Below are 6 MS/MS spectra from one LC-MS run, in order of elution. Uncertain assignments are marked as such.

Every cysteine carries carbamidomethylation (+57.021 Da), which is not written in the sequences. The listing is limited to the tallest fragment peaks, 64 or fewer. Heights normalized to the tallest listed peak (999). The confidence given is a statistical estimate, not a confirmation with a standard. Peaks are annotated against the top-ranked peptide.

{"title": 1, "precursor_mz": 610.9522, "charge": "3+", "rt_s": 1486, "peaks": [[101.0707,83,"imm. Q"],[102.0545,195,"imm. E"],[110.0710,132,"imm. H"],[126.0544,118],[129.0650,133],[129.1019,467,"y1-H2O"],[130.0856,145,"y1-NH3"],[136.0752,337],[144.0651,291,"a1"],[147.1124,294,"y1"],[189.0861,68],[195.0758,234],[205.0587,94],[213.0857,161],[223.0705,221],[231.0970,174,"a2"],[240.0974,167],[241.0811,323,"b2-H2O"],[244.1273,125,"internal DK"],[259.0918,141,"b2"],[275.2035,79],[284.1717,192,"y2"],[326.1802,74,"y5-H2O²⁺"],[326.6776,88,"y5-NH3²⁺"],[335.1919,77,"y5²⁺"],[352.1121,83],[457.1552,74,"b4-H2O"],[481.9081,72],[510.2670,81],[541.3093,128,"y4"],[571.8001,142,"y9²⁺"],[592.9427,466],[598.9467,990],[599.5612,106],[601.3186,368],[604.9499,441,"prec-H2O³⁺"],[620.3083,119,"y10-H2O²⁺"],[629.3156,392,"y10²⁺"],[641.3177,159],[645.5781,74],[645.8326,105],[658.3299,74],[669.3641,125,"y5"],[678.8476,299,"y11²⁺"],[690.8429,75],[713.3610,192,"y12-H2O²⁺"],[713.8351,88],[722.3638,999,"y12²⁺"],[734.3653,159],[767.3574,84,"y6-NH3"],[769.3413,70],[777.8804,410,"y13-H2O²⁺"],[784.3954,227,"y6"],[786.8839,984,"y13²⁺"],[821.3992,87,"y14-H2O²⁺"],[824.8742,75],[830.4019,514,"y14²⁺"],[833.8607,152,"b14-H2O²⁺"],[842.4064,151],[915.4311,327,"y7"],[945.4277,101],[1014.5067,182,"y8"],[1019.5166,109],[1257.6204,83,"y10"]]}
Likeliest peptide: (ac)-ESESVDKVMDQKEHK 90%
Molecular formula: C75H123N21O30S
Bonds covered: 13 of 14

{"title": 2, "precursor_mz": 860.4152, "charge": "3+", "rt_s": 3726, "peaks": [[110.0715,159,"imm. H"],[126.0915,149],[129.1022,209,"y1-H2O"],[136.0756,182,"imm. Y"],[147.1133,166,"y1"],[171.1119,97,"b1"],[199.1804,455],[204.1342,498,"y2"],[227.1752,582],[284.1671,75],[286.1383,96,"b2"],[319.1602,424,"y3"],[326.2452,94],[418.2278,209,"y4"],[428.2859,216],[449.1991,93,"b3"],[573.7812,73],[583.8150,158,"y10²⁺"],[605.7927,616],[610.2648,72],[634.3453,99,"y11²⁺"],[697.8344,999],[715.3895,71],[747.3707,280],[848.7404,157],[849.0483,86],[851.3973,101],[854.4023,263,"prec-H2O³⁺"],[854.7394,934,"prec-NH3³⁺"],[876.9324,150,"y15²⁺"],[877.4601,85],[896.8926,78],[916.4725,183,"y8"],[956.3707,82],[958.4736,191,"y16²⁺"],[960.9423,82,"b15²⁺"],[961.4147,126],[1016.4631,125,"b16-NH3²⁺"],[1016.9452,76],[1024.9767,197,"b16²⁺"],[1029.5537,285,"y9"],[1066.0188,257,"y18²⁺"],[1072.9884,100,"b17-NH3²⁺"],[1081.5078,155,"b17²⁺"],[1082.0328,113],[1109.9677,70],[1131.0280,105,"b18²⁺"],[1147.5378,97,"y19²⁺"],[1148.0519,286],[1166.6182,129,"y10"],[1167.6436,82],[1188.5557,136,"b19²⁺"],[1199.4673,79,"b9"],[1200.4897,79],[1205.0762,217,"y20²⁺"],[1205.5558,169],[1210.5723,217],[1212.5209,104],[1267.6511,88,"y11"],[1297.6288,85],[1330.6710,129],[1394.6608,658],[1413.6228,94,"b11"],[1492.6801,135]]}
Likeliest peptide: (ac)-KDYSQYEENITHLQEQIVDGK 99%
Molecular formula: C112H171N29O41
Bonds covered: 16 of 20

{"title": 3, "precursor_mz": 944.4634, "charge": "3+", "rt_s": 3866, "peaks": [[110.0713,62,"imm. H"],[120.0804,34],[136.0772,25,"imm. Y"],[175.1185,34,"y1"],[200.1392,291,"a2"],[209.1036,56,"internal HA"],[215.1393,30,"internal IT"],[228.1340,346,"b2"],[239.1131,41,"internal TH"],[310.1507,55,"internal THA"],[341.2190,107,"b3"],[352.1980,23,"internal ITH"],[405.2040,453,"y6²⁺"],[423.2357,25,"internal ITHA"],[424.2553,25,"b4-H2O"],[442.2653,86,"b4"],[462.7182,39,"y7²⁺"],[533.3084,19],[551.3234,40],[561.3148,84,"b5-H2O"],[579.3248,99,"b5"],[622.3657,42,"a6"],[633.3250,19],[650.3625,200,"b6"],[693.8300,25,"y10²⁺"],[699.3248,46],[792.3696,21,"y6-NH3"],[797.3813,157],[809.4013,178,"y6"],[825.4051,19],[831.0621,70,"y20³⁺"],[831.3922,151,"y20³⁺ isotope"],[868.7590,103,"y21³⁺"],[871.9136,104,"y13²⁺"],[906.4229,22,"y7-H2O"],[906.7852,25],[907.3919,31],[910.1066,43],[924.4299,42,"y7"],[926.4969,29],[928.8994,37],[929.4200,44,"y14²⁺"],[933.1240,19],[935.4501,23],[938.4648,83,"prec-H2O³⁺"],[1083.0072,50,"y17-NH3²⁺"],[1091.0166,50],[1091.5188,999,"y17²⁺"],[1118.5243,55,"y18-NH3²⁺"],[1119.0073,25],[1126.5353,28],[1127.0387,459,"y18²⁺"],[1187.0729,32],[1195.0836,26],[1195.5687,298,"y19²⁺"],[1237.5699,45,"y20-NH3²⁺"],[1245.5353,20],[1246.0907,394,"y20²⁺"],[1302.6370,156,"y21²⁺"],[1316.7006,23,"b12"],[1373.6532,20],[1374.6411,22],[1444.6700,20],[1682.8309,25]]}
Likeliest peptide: NIITHAPNLDNIELYWN(deam)SYNNRR 99%
Molecular formula: C125H187N37O39
Bonds covered: 12 of 22

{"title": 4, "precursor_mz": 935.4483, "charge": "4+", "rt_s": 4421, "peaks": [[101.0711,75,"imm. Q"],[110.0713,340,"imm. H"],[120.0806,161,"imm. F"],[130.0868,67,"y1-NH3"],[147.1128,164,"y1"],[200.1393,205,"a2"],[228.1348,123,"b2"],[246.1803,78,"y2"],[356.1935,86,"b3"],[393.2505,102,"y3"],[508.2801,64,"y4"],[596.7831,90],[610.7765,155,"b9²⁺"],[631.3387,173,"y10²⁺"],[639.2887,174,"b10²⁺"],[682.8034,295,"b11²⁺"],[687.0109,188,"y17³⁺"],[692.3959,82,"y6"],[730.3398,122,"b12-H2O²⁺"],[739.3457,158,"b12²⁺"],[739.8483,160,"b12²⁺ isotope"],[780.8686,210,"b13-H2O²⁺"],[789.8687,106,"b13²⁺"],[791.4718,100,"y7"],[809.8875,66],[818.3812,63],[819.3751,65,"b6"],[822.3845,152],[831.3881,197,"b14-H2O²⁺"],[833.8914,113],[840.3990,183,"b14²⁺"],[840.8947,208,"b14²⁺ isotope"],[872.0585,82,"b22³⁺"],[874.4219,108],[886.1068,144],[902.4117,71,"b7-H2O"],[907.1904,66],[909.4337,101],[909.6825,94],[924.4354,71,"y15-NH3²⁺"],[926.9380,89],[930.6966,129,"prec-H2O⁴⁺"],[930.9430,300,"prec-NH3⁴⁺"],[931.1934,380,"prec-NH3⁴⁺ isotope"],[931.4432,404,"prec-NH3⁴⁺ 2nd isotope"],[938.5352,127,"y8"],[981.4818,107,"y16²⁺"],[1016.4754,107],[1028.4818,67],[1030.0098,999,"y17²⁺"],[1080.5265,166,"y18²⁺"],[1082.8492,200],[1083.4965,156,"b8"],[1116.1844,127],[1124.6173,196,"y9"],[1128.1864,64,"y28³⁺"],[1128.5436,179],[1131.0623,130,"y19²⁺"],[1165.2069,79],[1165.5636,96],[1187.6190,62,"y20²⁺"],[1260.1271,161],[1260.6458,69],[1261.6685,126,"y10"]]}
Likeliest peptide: NLQHYYTYHGSLTTPPCTENVHWFVLADFVK isolated at M+1 90%
Molecular formula: C174H245N43O48S
Bonds covered: 20 of 30

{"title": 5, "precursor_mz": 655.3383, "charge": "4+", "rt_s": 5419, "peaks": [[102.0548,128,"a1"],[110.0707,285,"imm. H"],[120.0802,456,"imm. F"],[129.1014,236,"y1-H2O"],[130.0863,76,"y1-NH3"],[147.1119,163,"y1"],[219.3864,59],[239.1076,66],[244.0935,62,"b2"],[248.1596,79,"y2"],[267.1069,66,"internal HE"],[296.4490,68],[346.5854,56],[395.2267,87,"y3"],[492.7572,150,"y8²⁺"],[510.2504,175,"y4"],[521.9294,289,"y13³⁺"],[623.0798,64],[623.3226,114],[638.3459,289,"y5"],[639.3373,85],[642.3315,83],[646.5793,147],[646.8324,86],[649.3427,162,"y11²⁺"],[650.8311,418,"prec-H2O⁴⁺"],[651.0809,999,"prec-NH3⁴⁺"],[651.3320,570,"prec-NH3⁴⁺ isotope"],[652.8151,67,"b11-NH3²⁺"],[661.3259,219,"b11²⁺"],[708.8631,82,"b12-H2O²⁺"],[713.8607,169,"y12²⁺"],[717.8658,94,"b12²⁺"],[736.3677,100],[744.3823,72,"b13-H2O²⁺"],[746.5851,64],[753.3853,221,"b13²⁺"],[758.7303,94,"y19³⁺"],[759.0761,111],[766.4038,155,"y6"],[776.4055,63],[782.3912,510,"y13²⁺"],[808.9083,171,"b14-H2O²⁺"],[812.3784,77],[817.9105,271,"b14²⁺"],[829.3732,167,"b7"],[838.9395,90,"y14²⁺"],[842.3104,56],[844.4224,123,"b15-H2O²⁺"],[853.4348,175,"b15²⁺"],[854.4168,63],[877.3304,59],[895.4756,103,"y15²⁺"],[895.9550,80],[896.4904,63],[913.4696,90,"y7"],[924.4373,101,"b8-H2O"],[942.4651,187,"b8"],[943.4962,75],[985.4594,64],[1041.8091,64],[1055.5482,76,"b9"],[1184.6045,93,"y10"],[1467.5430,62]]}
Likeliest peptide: ENTHFTVLIHELAEAFQKDFTK 99%
Molecular formula: C120H180N30O36
Bonds covered: 17 of 21

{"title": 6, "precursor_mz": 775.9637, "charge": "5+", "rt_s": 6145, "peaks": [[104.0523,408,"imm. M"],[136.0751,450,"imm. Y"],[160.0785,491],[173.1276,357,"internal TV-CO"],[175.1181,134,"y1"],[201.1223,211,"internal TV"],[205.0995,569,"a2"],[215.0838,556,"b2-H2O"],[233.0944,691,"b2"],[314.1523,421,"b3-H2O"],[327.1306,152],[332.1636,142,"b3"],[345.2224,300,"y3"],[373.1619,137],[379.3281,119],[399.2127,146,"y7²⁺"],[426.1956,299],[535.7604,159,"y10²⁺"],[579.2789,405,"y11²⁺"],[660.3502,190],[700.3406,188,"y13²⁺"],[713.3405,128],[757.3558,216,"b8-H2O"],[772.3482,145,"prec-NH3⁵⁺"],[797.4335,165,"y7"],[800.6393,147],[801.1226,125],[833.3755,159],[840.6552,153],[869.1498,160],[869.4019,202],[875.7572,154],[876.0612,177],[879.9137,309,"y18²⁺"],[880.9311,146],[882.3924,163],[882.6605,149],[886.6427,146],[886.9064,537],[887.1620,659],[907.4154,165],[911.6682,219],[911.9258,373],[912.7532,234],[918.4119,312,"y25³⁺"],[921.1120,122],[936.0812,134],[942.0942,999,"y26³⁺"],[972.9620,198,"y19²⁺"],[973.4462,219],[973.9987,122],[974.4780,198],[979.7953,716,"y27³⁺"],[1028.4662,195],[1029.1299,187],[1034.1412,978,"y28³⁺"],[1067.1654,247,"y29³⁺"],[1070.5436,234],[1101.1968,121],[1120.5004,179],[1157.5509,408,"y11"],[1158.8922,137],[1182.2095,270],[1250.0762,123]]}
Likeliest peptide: MTVADGTVYIAQQMHFHWGGASSEISGSEHTVDGIR isolated at M+1 80%; else MTVADGTVYIAQ(deam)QMHFHWGGASSEISGSEHTVDGIR 5%; else MTVADGTVYIAQQ(deam)MHFHWGGASSEISGSEHTVDGIR 5%

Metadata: Species of origin: Homo sapiens. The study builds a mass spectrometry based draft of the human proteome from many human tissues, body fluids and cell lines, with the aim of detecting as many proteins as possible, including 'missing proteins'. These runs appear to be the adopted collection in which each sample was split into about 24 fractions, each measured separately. Digestion enzyme: trypsin. Tandem mass spectra were obtained by HCD.